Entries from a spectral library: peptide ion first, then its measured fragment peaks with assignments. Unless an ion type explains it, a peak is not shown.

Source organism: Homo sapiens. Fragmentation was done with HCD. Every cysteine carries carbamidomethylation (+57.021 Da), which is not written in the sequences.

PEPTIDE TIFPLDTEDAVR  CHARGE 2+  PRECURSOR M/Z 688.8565
-----
120.080 25 imm. F
175.118 4 y1
183.148 11 int(PL-CO)
187.143 64 a2
211.143 5 int(PL)
215.138 56 b2
217.132 6 int(FP-CO)
245.128 7 int(FP)
326.169 4 int(PLD)
345.223 6 y3
358.211 2 int(IFP)
362.206 5 b3
460.251 3 y4
473.238 2 int(FPLD)
499.250 3 y9-H2O++
508.254 65 y9++
572.782 1 y10-H2O++
581.788 39 y10++
589.295 3 y5
805.365 33 y7
918.449 28 y8
997.497 1 y9-H2O
998.471 3 y9-NH3
1015.500 100 y9
1162.570 35 y10
-----
Conf.: confident

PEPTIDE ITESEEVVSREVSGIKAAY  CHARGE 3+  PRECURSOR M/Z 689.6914
-----
102.055 11 imm. E
182.080 10 y1
187.144 59 a2
197.128 32 b2-H2O
203.103 12 int(TE-CO)
213.087 6 int(TE-H2O)
215.138 42 b2
231.096 16 int(TE)
271.174 6 int(KAA)
326.171 22 b3-H2O
346.123 5 int(ESE)
431.209 5 b4
452.248 21 y4
590.818 8 y11++
640.354 20 y12++
709.385 14 y7
754.408 28 y14++
818.926 17 y15++
853.431 6 y16-H2O++
862.444 81 y16++
917.958 10 y17-H2O++
926.964 68 y17++
943.487 13 b18++
968.483 8 y18-H2O++
977.488 100 y18++
1502.720 11 b14
-----
Conf.: confident

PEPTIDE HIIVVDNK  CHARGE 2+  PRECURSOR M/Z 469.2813
-----
110.073 50 imm. H
129.104 40 y1-H2O
130.088 13 y1-NH3
147.114 16 y1
199.181 4 int(II-CO)
213.162 5 int(IV)
223.158 100 a2
227.178 4 int(II)
244.132 13 y2-NH3
251.153 67 b2
261.158 62 y2
346.228 37 b3-H2O
364.237 19 b3
376.186 15 y3
463.306 14 b4
475.256 7 y4
574.324 6 y5
677.408 16 b6
687.411 43 y6
-----
Conf.: confident

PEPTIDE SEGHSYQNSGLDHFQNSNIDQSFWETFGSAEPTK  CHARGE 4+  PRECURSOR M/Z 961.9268
-----
120.081 48 imm. F
130.086 6 y1-NH3
147.113 13 y1
159.092 52 imm. W
198.088 7 int(QS-H2O)
199.108 6 int(PT)
216.099 6 int(QS)
244.093 6 int(DQ)
248.161 11 y2
316.129 14 int(WE)
327.203 7 y3-H2O
334.155 8 int(FW)
345.214 100 y3
399.166 9 int(WET-H2O)
411.163 10 b4
417.176 8 int(WET)
456.246 20 y4-H2O
474.256 23 y4
498.194 9 b5
545.296 16 y5
632.326 29 y6
661.260 6 b6
689.347 84 y7
789.320 8 b7
816.018 10 b22+++
836.417 46 y8
844.358 17 b15++
901.381 13 b16++
927.068 9 b24+++
937.464 58 y9
944.894 10 b17++
993.411 13 b18-NH3++
1001.920 38 b18++
1048.496 12 y10-H2O
1049.950 8 b19-NH3++
1058.461 35 b19++
1066.506 47 y10
1107.465 13 b20-NH3++
1115.973 32 b20++
1180.002 18 b21++
1214.519 32 b22-H2O++
1223.527 18 b22++
1234.571 6 y11-H2O
1252.586 41 y11
1275.533 9 b12
1288.060 20 b23-H2O++
1297.060 23 b23++
1399.653 8 y12
-----
Conf.: confident

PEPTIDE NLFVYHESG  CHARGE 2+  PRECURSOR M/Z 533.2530
-----
110.071 11 imm. H
120.081 19 imm. F
136.076 4 imm. Y
163.071 2 y2
200.139 100 a2
219.149 5 int(FV-CO)
228.134 21 b2
233.165 4 int(LF-CO)
247.144 3 int(FV)
249.098 3 int(HE-H2O)
261.159 2 int(LF)
267.108 13 int(HE)
273.134 4 int(YH-CO)
274.103 2 y3-H2O
301.129 18 int(YH)
354.140 2 int(HES)
357.190 2 b3-H2O
358.174 3 b3-NH3
375.202 15 b3
400.197 10 int(VYH)
411.161 4 y4-H2O
429.172 27 y4
517.203 3 int(YHES)
529.240 7 int(VYHE)
547.266 10 int(FVYH)
574.223 3 y5-H2O
592.235 21 y5
673.293 2 y6-H2O
691.303 16 y6
820.364 3 y7-H2O
838.371 34 y7
-----
Conf.: confident